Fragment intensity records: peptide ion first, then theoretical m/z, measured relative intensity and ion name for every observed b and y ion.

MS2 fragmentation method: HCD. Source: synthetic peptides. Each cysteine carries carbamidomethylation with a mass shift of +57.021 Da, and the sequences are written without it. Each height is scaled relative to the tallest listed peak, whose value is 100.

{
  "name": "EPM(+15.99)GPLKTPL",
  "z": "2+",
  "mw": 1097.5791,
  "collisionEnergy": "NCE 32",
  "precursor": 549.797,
  "ions": {"132.102": [1, "y1"], "227.103": [1, "b2"], "229.155": [100, "y2"], "330.202": [10, "y3"], "334.721": [2, "y6^2"], "436.749": [1, "y8^2"], "458.297": [7, "y4"], "485.276": [3, "y9^2"], "571.381": [1, "y5"], "668.434": [4, "y6"], "725.456": [4, "y7"], "769.391": [1, "b7"], "870.439": [3, "b8"], "872.491": [3, "y8"]}
}

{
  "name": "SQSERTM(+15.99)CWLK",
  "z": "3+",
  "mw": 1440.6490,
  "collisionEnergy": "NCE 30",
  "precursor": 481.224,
  "ions": {"147.113": [20, "y1"], "216.098": [21, "b2"], "260.197": [8, "y2"], "303.130": [1, "b3"], "446.276": [2, "y3"], "505.749": [4, "y7^2"], "570.270": [10, "y8^2"], "606.307": [4, "y4"], "613.786": [100, "y9^2"], "677.816": [5, "y10^2"], "689.321": [1, "b6"], "854.390": [1, "y6"], "996.387": [1, "b8"]}
}

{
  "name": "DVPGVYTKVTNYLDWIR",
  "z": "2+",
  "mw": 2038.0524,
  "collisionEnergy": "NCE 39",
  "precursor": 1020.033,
  "ions": {"175.119": [31, "y1"], "215.103": [8, "b2"], "288.203": [7, "y2"], "369.177": [13, "b4"], "468.245": [3, "b5"], "474.282": [100, "y3"], "589.309": [12, "y4"], "654.359": [6, "y10^2"], "702.393": [9, "y5"], "704.883": [4, "y11^2"], "786.414": [3, "y12^2"], "864.459": [2, "y14^2"], "865.457": [14, "y6"], "912.986": [8, "y15^2"], "979.500": [19, "y7"], "1080.547": [71, "y8"], "1179.616": [67, "y9"], "1307.711": [37, "y10"], "1408.758": [41, "y11"], "1571.822": [29, "y12"], "1727.911": [4, "y14"], "1824.964": [5, "y15"]}
}

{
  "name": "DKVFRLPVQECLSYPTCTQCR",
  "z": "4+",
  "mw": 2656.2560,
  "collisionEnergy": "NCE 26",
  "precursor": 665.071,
  "ions": {"175.119": [7, "y1"], "244.129": [7, "b2"], "335.150": [4, "y2"], "343.198": [3, "b3"], "362.647": [5, "y5^2"], "461.697": [100, "y7^2"], "463.208": [5, "y3"], "478.290": [2, "b8^2"], "524.945": [9, "b13^3"], "542.319": [5, "b9^2"], "543.229": [11, "y8^2"], "564.256": [16, "y4"], "579.299": [2, "b14^3"], "606.840": [10, "b10^2"], "645.333": [4, "b16^3"], "686.856": [23, "b11^2"], "724.286": [25, "y5"], "743.398": [16, "b12^2"], "786.914": [49, "b13^2"], "825.334": [16, "y6"], "868.445": [35, "b14^2"], "922.387": [48, "y7"]}
}

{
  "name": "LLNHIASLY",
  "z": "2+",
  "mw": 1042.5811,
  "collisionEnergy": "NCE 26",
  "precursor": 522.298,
  "ions": {"182.081": [100, "y1"], "227.175": [3, "b2"], "295.165": [16, "y2"], "331.703": [1, "b6^2"], "341.218": [1, "b3"], "375.219": [5, "b7^2"], "382.197": [2, "y3"], "431.761": [4, "b8^2"], "453.234": [1, "y4"], "478.277": [5, "b4"], "566.318": [1, "y5"], "591.361": [14, "b5"], "662.398": [21, "b6"], "703.377": [1, "y6"], "749.430": [58, "b7"], "817.420": [8, "y7"], "862.515": [51, "b8"], "930.504": [3, "y8"]}
}

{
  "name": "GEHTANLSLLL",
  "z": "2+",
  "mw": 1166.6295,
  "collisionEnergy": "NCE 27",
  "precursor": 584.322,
  "ions": {"132.102": [11, "y1"], "245.186": [47, "y2"], "358.270": [2, "y3"], "362.175": [2, "b7^2"], "405.691": [9, "b8^2"], "425.178": [1, "b4"], "445.302": [1, "y4"], "462.233": [19, "b9^2"], "496.215": [2, "b5"], "518.775": [7, "b10^2"], "610.258": [5, "b6"], "723.342": [19, "b7"], "810.374": [36, "b8"], "923.458": [100, "b9"], "1036.542": [18, "b10"]}
}

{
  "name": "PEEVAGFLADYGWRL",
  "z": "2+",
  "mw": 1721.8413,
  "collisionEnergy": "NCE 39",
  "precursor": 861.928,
  "ions": {"132.102": [1, "y1"], "227.103": [97, "b2"], "288.203": [5, "y2"], "356.145": [100, "b3"], "455.214": [14, "b4"], "474.282": [3, "y3"], "526.251": [2, "b5"], "531.304": [8, "y4"], "583.272": [1, "b6"], "694.367": [75, "y5"], "730.341": [1, "b7"], "809.394": [8, "y6"], "880.431": [16, "y7"], "993.515": [14, "y8"], "1140.584": [8, "y9"], "1197.605": [32, "y10"], "1268.642": [34, "y11"], "1367.711": [11, "y12"], "1496.753": [9, "y13"], "1625.796": [4, "y14"]}
}